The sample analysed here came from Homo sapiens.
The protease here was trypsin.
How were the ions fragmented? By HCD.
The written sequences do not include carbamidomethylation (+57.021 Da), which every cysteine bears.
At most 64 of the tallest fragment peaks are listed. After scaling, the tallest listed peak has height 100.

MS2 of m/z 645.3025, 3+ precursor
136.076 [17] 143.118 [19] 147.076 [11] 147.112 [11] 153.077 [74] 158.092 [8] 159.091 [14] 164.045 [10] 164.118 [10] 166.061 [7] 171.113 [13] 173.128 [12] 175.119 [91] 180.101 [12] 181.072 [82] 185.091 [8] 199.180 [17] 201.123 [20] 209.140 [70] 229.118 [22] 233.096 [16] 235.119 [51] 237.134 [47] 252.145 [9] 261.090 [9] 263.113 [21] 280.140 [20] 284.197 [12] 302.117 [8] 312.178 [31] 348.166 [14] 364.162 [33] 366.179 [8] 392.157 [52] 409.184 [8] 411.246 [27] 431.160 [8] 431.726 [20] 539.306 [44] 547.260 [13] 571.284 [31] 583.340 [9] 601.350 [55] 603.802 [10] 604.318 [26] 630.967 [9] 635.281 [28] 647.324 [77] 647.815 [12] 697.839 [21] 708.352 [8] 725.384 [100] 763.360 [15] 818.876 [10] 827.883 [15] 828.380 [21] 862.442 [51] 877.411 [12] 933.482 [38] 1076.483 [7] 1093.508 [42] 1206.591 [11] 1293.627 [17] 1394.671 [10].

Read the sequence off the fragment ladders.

With m/z 645.3025 and charge 3+, the precursor has a neutral mass of 1932.886 Da.

Reading from the C-terminal end, the y series starts at water plus a proton (19.018):
y1 175.119: +156.101 = R
y2 312.178: +137.059 = H
y3 411.246: +99.068 = V
y4 539.306: +128.060 = Q
y5 725.384: +186.078 = W
y6 862.442: +137.058 = H
y7 933.482: +71.040 = A
y8 1093.508: +160.026 = C(+57.02)
y9 1206.591: +113.083 = L/I
y10 1293.627: +87.036 = S
y11 1394.671: +101.044 = T
Remaining mass between the last y ion and MH+: 539.22 = a gap (residues unknown)

b ladder, starting at 1.007 for a proton, read from the N-terminus:
b1 181.072: +180.065 = H with the terminal +43.01
b2 280.140: +99.068 = V
b3 409.184: +129.044 = E

Across the two ladders, b 409.184 to the complement of y 1394.671: 131.05 = M

Matched to (+43.01)-HVEMTSLCAHWQVHR, 1932.884 Da calc. Telling L from I takes more than these masses.

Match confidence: 0.99
Annotation: 153.077 (a1), 158.092 (y1-NH3), 159.091 (W immonium), 173.128 (int SL-CO), 175.119 (y1), 181.072 (b1), 201.123 (int SL), 209.140 (int VH-CO), 229.118 (int VE), 233.096 (int MT), 237.134 (int VH), 252.145 (a2), 261.090 (int EM), 280.140 (b2), 312.178 (y2), 409.184 (b3), 411.246 (y3), 431.726 (y6(2+)), 539.306 (y4), 547.260 (y8(2+)), 603.802 (y9(2+)), 647.324 (y10(2+)), 697.839 (y11(2+)), 708.352 (y5-NH3), 725.384 (y5), 763.360 (y12(2+)), 818.876 (y13-H2O(2+)), 827.883 (y13(2+)), 828.380 (y13(2+)+i), 862.442 (y6), 877.411 (y14(2+)), 933.482 (y7), 1076.483 (y8-NH3), 1093.508 (y8), 1206.591 (y9), 1293.627 (y10), 1394.671 (y11)